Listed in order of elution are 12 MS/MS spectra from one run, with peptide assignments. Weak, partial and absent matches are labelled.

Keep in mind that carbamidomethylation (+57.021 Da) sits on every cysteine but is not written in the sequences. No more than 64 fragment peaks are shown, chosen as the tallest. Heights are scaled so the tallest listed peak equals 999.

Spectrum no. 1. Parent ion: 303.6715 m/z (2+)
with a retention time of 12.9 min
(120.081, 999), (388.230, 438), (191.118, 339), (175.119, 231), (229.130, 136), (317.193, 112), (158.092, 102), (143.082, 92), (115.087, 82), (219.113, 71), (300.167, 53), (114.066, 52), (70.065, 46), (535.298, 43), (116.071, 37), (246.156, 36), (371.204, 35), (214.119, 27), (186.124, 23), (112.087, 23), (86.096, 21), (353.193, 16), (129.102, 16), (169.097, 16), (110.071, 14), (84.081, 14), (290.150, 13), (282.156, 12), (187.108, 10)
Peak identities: no ion series assigned
First choice: not identified

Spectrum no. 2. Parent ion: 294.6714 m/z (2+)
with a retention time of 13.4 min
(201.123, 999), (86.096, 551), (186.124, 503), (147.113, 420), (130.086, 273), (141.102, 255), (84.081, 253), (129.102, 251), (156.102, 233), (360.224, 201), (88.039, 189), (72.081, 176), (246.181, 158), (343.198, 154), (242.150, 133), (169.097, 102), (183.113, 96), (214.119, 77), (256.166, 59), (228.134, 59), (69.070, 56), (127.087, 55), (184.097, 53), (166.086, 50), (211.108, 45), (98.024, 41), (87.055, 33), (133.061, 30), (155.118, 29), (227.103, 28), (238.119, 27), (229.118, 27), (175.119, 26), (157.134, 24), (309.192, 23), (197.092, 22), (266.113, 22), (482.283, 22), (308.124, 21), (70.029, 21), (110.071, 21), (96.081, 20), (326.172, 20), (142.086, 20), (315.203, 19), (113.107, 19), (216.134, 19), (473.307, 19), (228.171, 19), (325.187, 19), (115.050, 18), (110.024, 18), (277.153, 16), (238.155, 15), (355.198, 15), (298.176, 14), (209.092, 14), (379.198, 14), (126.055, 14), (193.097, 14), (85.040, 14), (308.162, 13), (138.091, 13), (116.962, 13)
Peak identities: no ion series assigned
First choice: no reliable match

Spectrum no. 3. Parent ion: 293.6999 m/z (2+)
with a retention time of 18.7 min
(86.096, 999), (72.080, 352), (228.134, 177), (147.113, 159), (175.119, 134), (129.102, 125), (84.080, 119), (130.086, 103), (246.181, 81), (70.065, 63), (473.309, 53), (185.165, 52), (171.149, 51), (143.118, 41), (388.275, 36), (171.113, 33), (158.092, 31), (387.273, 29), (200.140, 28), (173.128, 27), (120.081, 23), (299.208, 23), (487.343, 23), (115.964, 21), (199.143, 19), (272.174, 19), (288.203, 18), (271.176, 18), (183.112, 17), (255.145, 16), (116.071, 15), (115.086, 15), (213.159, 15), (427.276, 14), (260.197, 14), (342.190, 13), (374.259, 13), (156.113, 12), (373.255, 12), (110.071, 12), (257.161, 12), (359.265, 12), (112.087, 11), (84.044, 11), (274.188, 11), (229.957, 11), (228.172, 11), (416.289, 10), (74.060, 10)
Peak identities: no ion series assigned
First choice: unknown

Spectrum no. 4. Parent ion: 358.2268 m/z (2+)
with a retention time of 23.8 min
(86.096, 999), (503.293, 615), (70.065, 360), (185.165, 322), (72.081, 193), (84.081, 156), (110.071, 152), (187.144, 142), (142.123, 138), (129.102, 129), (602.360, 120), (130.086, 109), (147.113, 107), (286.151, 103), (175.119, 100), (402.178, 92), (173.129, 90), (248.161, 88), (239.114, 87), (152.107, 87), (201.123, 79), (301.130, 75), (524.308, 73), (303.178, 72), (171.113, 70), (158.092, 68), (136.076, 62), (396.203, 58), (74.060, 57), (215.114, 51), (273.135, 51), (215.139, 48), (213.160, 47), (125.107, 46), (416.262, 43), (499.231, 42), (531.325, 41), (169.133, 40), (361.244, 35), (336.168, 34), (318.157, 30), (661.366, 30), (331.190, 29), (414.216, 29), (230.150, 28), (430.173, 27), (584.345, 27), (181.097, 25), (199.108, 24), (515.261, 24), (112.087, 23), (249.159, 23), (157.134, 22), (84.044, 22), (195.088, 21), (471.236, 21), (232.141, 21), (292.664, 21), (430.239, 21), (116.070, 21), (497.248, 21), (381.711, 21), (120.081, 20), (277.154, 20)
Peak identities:
mz,ion
72.081,imm V
86.096,imm L/I
112.087,imm R-NH3
158.092,y1-NH3
173.129,int(SI-CO)
175.119,y1
185.165,a2
201.123,int(SI)
213.160,b2
215.114,y2-NH3
232.141,y2
286.151,y3-NH3
303.178,y3
416.262,y4
503.293,y5
602.360,y6
First choice: LVSIAGR
Match probability: 98%

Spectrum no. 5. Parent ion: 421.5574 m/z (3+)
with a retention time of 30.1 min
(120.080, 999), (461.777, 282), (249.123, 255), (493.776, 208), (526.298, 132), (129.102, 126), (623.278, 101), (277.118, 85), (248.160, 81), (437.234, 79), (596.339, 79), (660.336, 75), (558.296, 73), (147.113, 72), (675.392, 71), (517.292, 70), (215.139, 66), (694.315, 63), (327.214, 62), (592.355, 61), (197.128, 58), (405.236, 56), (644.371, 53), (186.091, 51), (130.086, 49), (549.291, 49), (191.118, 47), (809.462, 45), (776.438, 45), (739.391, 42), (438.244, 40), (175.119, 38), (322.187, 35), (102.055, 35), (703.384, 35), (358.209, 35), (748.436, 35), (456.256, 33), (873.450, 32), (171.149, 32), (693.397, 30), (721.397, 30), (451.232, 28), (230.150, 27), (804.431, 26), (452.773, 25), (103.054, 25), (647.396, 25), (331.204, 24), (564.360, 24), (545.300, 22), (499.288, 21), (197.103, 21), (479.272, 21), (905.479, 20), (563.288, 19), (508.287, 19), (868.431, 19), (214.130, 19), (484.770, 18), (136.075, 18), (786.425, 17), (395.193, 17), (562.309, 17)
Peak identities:
mz,ion
102.055,imm E
120.080,imm F
129.102,y1-H2O
130.086,y1-NH3
147.113,y1
214.130,int(GR)
230.150,y2-H2O
248.160,y2
249.123,a2
277.118,b2
327.214,int(LGR)
395.193,y3
405.236,y8-CH4SO++
437.234,y8++
456.256,int(ELGR)
461.777,y9-CH4SO++
484.770,y9-H2O++
493.776,y9++
499.288,y5-CH4SO
526.298,y10-CH4SO++
549.291,y10-H2O++
558.296,y10++
563.288,y5
596.339,y6-CH4SO
660.336,y6
809.462,y8-CH4SO
First choice: FELGRPPAM[+15.9949]TK
Match probability: 99%

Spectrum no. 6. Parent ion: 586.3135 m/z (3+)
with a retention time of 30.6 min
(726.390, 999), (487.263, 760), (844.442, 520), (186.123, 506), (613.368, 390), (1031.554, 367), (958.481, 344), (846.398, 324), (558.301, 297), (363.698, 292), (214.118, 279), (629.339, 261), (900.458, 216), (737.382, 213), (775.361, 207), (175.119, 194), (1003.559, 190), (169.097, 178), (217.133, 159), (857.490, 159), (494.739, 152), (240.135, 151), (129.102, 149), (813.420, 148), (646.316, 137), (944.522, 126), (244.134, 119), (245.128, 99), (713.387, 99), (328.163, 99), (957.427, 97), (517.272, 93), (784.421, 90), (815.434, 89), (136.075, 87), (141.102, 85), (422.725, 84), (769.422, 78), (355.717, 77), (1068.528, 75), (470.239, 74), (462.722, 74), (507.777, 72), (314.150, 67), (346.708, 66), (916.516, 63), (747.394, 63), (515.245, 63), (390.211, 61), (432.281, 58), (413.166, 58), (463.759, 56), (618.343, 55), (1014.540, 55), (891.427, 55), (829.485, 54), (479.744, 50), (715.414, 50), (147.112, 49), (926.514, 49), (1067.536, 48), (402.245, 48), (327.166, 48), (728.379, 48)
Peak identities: no ion series assigned
First choice: unknown
Part of the spectrum fits: LKDPSTAAQAEEDVQR, charge 3, m/z 586.63; its peaks: y1 175.119, y3 402.245, y4 517.272, y5 646.316, b7 713.387, y6 775.361, b8 784.421, y7 846.398

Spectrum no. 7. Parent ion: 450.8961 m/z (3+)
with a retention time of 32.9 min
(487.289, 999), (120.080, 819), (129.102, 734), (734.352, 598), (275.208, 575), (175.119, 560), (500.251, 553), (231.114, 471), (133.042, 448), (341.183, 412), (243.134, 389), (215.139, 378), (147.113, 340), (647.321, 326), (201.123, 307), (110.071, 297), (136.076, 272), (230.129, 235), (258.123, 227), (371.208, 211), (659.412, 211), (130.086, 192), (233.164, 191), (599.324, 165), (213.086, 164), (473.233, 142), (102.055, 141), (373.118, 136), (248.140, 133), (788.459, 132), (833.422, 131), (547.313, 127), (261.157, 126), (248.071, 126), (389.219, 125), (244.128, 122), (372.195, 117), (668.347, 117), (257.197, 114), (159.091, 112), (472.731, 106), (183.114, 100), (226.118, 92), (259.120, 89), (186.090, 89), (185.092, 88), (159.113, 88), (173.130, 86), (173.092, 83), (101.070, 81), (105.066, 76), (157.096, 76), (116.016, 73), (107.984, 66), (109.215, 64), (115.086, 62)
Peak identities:
mz,ion
101.070,a1
102.055,imm E
120.080,imm F
129.102,y1-H2O
130.086,y1-NH3
133.042,imm C(cam)
147.113,y1
185.092,int(PD-CO)
213.086,int(PD)
215.139,int(LE-CO)
243.134,int(LE)
244.128,int(DK)
248.071,int(SC)
248.140,a2
257.197,y2-H2O
258.123,b2-H2O
275.208,y2
341.183,int(PDK)
371.208,b3-H2O
372.195,b3-NH3
373.118,int(CPD)
389.219,b3
472.731,y8-H2O++
487.289,y4
500.251,b4-H2O
599.324,b5-H2O
647.321,y5
734.352,y6
833.422,y7
First choice: QFLEVSCPDKK
Match probability: 99%

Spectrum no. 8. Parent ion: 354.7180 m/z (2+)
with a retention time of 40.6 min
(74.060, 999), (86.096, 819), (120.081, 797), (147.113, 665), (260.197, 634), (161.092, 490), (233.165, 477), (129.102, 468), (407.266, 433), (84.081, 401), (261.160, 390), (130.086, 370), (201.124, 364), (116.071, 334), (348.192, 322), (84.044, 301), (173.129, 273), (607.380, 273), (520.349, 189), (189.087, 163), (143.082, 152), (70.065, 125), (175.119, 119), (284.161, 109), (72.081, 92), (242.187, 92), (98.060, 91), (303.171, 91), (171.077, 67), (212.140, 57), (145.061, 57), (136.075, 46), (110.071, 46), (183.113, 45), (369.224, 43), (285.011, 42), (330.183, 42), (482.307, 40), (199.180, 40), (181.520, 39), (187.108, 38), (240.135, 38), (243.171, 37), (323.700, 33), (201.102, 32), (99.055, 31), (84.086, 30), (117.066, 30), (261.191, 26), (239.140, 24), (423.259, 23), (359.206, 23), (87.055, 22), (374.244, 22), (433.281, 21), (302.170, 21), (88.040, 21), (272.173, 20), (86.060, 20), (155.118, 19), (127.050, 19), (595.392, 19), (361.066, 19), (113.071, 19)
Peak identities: no ion series assigned
First choice: no reliable match

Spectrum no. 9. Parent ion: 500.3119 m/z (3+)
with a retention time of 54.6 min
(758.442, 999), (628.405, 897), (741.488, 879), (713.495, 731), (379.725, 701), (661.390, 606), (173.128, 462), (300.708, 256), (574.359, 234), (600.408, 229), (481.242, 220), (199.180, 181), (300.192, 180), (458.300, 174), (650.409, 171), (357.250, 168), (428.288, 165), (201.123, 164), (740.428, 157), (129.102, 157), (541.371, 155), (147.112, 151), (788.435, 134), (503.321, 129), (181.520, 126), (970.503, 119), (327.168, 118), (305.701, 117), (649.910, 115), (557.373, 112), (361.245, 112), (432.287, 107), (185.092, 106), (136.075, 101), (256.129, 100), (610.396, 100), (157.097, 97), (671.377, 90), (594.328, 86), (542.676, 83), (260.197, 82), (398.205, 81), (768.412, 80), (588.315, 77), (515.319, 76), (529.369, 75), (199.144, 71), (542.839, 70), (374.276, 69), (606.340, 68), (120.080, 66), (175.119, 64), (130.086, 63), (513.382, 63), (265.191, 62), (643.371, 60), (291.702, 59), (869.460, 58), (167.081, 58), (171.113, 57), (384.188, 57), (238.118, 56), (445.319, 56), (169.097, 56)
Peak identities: no ion series assigned
First choice: no reliable match

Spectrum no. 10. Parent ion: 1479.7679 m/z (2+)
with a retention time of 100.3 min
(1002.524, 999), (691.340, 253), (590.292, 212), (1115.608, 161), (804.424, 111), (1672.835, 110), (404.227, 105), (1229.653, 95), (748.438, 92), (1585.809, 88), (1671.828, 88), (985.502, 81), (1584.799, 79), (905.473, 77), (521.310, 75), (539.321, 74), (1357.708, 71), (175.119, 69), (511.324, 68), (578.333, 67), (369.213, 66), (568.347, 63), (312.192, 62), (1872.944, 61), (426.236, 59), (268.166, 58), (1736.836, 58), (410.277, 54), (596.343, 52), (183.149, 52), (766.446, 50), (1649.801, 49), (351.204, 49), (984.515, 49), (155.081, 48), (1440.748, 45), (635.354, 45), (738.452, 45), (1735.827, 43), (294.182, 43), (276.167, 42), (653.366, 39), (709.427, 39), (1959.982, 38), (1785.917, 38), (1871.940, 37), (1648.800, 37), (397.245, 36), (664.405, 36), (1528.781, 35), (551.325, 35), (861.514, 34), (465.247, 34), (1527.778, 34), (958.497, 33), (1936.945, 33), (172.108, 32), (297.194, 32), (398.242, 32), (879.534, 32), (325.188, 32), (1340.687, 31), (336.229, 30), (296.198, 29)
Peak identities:
mz,ion
155.081,int(GP)
175.119,y1
268.166,int(LGP)
276.167,y2
294.182,int(PLT-H2O)
297.194,a4
312.192,int(PLT)
325.188,b4
369.213,int(GPLT)
404.227,y3
426.236,int(NLPT)
511.324,a6
521.310,b6-H2O
539.321,b6
568.347,a7
578.333,b7-H2O
590.292,y5
596.343,b7
635.354,b8-H2O
653.366,b8
691.340,y6
738.452,a9
748.438,b9-H2O
766.446,b9
804.424,y7
861.514,b10-H2O
879.534,b10
905.473,y8
984.515,y9-H2O
985.502,y9-NH3
1002.524,y9
1115.608,y10
1229.653,y11
1340.687,y12-NH3
1357.708,y12
1440.748,y13-CH4SO
1527.778,y14-CH4SO
1528.781,y14-CH4SO 13C
1584.799,y15-CH4SO
1585.809,y15-CH4SO 13C
1648.800,y15
1649.801,y15 13C
1671.828,y16-CH4SO
1672.835,y16-CH4SO 13C
1735.827,y16
1736.836,y16 13C
First choice: GLGPLTGGILGSSLSGSM[+15.9949]QNLPTLTGEQTR
Match probability: 98%

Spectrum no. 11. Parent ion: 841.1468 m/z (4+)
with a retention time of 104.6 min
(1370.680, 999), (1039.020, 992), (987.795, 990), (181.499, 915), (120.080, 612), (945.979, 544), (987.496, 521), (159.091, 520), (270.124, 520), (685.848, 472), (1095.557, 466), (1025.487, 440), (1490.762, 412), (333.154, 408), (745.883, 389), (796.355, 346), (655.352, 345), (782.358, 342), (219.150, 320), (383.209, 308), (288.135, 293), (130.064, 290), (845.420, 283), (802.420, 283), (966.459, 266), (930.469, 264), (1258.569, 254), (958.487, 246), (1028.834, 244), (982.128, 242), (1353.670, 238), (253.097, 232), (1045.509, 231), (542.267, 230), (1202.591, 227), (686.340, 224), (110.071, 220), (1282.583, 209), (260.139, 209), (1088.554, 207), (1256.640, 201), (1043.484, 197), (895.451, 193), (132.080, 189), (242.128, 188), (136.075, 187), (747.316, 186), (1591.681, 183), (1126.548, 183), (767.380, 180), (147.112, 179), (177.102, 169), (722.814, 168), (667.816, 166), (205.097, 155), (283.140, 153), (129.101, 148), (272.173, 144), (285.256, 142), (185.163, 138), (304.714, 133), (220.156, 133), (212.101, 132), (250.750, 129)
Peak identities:
mz,ion
110.071,imm H
120.080,imm F
129.101,y1-H2O
136.075,imm Y
147.112,y1
159.091,imm W
212.101,int(PN)
260.139,a2
270.124,b2-H2O
283.140,int(PAN)
288.135,b2
333.154,int(GGAF)
383.209,b3-H2O
542.267,y5
655.352,y6
685.848,y14++
802.420,y7
930.469,y9
966.459,b7-H2O
987.496,y10
987.795,y25+++
1025.487,y26+++
1088.554,y11
1202.591,y12
1370.680,y14
First choice: WTLPNWWYHYLM[+15.9949]HFPANTGGAFINSGHK
Match probability: 90%

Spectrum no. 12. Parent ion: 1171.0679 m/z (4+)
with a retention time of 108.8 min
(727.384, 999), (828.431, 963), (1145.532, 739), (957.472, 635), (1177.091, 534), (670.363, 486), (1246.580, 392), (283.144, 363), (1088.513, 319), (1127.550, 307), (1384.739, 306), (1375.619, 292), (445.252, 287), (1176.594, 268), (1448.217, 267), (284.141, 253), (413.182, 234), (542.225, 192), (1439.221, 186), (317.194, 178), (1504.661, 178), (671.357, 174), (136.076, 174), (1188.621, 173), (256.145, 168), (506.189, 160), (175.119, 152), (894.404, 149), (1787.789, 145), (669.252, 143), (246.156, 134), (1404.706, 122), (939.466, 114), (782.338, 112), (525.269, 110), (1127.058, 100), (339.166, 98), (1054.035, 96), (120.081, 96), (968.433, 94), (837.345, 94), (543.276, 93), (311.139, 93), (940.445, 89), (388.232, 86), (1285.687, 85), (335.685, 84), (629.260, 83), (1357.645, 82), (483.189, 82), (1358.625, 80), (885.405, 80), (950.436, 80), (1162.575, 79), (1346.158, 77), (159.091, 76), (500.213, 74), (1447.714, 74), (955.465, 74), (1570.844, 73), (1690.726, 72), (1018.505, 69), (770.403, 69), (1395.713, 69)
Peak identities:
mz,ion
120.081,imm F
136.076,imm Y
159.091,imm W
175.119,y1
246.156,y2
256.145,int(PW-CO)
283.144,a2
284.141,int(PW)
311.139,b2
317.194,y3
335.685,y7++
388.232,y4
413.182,int(PWE)
445.252,y5
483.189,b4
500.213,int(SPWE)
542.225,int(PWEE)
543.276,int(PTGTVS)
669.252,b6
670.363,y7
727.384,y8
782.338,b7
828.431,y9
885.405,y17-H2O++
894.404,y17++
939.466,y10-H2O
940.445,y10-NH3
950.436,b9-H2O
957.472,y10
968.433,b9
1088.513,y11
1127.058,b21++
1145.532,y12
1176.594,b22++
1177.091,b22++ 13C
1246.580,y13
1375.619,y14
1447.714,b28++
1504.661,y15
1690.726,y16
1787.789,y17
First choice: YFGDADISVPVPLHAPAHFAFVPTGTVSPWEETGMETGPQGAAAR
Match probability: 90%

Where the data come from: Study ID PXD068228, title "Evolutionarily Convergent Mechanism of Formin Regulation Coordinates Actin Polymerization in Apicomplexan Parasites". The origin of the sample is Toxoplasma gondii ME49. Experimental condition: strain: ME49; extract: in-gel tryptic digest. The proteins were cleaved with trypsin. Instrument for these spectra: Orbitrap Eclipse.